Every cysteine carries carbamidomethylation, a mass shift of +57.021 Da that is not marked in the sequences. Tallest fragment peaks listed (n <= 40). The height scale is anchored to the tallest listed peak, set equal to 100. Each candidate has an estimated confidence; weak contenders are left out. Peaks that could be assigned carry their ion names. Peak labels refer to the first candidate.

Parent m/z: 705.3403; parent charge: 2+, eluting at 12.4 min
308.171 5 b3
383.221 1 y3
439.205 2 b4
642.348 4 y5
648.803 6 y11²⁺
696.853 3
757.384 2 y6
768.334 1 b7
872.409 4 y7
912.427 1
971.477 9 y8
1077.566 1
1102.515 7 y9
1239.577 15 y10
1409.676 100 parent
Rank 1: LGHMVDDKMHAR - almost certain
Modifications: none
Elemental formula: C58H96N20O17S2
Precursor error: -3.1 ppm
Intensity explained: 97%
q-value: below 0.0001
Source protein: DNA-directed RNA polymerase subunit beta (rpoB, A5FIJ3)
Precursor neutral mass: 1408.666 Da
Stretches of unproven order: K8-M9, H10-R12

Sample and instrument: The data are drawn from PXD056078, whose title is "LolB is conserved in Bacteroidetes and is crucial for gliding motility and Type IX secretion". Organism(s): Flavobacterium johnsoniae. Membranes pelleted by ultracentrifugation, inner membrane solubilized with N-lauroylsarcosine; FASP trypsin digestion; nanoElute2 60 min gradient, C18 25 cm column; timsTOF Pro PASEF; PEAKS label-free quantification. Enzymatic digestion was performed using trypsin. Data were collected on timsTOF Pro.